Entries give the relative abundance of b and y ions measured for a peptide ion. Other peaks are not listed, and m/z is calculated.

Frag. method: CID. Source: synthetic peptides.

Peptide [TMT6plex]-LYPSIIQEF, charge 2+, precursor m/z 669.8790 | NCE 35
(295.13, 13) [y2]
(343.25, 5) [b1]
(423.19, 26) [y3]
(506.32, 41) [b2]
(536.27, 23) [y4]
(649.36, 3) [y5]
(690.40, 5) [b4]
(803.49, 74) [b5]
(833.44, 28) [y7]
(916.57, 100) [b6]
(996.50, 5) [y8]
(1044.63, 59) [b7]
(1173.67, 3) [b8]

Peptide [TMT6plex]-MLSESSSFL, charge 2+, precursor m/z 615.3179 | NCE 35
(279.17, 45) [y2]
(366.20, 9) [y3]
(453.23, 9) [y4]
(474.29, 18) [b2]
(561.33, 18) [b3]
(690.37, 18) [b4]
(777.40, 18) [b5]
(864.43, 27) [b6]
(951.47, 100) [b7]
(1098.53, 18) [b8]

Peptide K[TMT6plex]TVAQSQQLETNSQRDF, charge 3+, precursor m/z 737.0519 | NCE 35
(437.21, 33) [y3]
(486.79, 11) [b7²⁺]
(550.82, 44) [b8²⁺]
(555.26, 11) [y9²⁺]
(558.38, 11) [b3]
(565.27, 11) [y4]
(607.36, 89) [b9²⁺]
(629.42, 11) [b4]
(652.30, 33) [y5]
(671.88, 100) [b10²⁺]
(683.32, 33) [y11²⁺]
(722.40, 67) [b11²⁺]
(726.84, 22) [y12²⁺]
(757.48, 11) [b5]
(766.35, 22) [y6]
(779.43, 44) [b12²⁺]
(822.94, 33) [b13²⁺]
(867.40, 33) [y7]
(886.97, 56) [b14²⁺]
(965.02, 78) [b15²⁺]
(996.44, 33) [y8]

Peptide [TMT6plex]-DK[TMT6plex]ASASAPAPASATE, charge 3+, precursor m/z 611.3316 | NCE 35
(249.11, 9) [y2]
(320.15, 1) [y3]
(345.20, 1) [b1]
(407.18, 2) [y4]
(430.77, 1) [b4²⁺]
(466.28, 4) [b5²⁺]
(509.80, 5) [b6²⁺]
(545.32, 26) [b7²⁺]
(575.27, 24) [y6]
(593.85, 18) [b8²⁺]
(629.36, 100) [b9²⁺]
(677.89, 2) [b10²⁺]
(702.46, 1) [b2]
(713.41, 47) [b11²⁺]
(743.36, 10) [y8]
(744.40, 2) [y14²⁺]
(756.92, 28) [b12²⁺]
(792.44, 78) [b13²⁺]
(814.39, 3) [y9]
(842.97, 19) [b14²⁺]

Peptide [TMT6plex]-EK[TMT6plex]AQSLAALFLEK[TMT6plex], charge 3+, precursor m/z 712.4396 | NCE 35
(376.28, 33) [y1]
(458.29, 8) [b4²⁺]
(501.80, 25) [b5²⁺]
(505.32, 42) [y2]
(558.34, 42) [b6²⁺]
(567.36, 8) [y8²⁺]
(593.86, 50) [b7²⁺]
(618.40, 50) [y3]
(629.38, 100) [b8²⁺]
(685.92, 100) [b9²⁺]
(759.46, 75) [b10²⁺]
(765.47, 67) [y4]
(816.00, 33) [b11²⁺]
(878.55, 25) [y5]
(880.52, 25) [b12²⁺]
(949.59, 17) [y6]
(1020.63, 17) [y7]